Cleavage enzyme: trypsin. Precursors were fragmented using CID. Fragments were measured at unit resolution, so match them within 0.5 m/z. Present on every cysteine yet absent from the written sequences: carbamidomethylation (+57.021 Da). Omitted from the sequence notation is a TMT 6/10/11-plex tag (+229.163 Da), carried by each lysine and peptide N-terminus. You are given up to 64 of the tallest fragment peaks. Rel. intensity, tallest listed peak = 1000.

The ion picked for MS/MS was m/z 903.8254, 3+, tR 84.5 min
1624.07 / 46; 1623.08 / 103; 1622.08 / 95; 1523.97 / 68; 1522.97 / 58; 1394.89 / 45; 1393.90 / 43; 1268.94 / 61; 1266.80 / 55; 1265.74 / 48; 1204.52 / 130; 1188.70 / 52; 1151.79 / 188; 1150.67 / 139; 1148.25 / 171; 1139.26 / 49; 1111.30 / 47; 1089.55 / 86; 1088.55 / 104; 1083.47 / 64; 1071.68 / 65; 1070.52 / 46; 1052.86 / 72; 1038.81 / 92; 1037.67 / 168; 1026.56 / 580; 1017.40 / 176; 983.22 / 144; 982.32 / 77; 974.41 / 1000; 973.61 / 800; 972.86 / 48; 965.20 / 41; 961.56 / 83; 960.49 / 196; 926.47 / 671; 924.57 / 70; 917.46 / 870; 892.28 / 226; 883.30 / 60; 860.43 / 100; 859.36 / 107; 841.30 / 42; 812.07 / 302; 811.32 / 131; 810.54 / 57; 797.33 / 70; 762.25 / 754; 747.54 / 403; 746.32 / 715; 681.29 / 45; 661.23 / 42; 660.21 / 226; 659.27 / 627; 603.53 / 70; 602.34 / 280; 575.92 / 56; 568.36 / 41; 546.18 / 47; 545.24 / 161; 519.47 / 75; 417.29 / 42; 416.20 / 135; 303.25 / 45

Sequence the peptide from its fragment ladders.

Precursor m/z 903.8254, charge 3+, neutral mass 2708.454 Da.

We read the y series from the C-terminus, starting from water plus a proton (19.018):
y2 303.25: +284.23 = tentatively F + H, or H + M(+15.99), or Q + R, order unknown
y3 416.20: +112.95 = L/I
y4 545.24: +129.04 = E
y5 602.34: +57.10 = G
y6 659.27: +56.93 = G
y7 746.32: +87.05 = S
y8 859.36: +113.04 = L/I
y9 960.49: +101.13 = T
y10 1088.55: +128.06 = Q
Final y -> MH+: 1620.91 = residues not identified by this step

Starting from a proton (1.007), the b series reads from the N-terminus:
b? 568.36: +567.35 = residues not identified by this step
b? 681.29: +112.93 = L/I
b? 810.54: +129.25 = E
b? 924.57: +114.03 = N
b? 1037.67: +113.10 = L/I
b? 1150.67: +113.00 = L/I
b? 1265.74: +115.07 = D

Joining the ladders at b 1265.74 and y 1088.55: 356.18 = residues not identified by this step

What the steps support is [gap 567.35]LENLLD[gap 356.18]QTLSGGEL[gap 284.23]; they leave the rest open. L stands for leucine or isoleucine, which have the same mass.

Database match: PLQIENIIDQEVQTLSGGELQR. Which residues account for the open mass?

- [+229.1629]-PLQ: calculated 567.358, observed 567.35
- QEV: calculated 356.170, observed 356.18
- QR: calculated 284.160, observed 284.23
Total: 2708.455 Da calculated, 2708.454 Da from the precursor.

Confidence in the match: very high
Fragment assignments:
b_15-18^2: 973.61
b_11^2: 762.25
y_7: 746.32
b_14^2: 926.47
y_6: 659.27
b_16^2: 1026.56
y_5: 602.34
y_6 13C: 660.21
y_9: 960.49
b_7: 1037.67
y_4: 545.24
b_8: 1150.67
y_3: 416.20
b_12^2: 811.32
b_20^2: 1204.52
y_8: 859.36
y_10: 1088.55
b_7 13C: 1038.81
y_10 13C: 1089.55
y_9 13C: 961.56
y_5 13C: 603.53
b_6: 924.57
y_19^2: 1071.68
b_5: 810.54
b_9: 1265.74
y_4 13C: 546.18
y_10-18: 1070.52
b_4: 681.29
y_2: 303.25
y_3 13C: 417.29
b_3: 568.36